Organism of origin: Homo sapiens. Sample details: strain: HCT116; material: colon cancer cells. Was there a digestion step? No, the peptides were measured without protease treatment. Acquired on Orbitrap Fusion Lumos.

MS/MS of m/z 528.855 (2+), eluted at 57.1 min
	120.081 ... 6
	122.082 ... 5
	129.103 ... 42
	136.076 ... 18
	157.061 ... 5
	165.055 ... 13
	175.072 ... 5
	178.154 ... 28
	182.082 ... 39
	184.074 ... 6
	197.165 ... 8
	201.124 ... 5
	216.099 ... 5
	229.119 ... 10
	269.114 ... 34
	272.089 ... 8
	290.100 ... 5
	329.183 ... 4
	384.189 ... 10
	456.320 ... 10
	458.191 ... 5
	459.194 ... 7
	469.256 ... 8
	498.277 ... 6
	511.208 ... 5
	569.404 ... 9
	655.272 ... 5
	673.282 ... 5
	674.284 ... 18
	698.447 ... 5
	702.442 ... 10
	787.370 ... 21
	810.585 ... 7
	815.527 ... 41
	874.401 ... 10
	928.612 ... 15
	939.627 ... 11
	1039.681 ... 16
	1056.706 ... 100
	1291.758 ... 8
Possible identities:
1. KILTKLLEV (98%)
Mods: none | Monoisotopic mass: 1055.6954 Da | Species: Homo sapiens
Identified fragments:
702.442 y6
815.527 y7
928.612 y8
456.320 b4
810.585 b7
939.627 b8
229.119 y2-H2O
1056.706 prec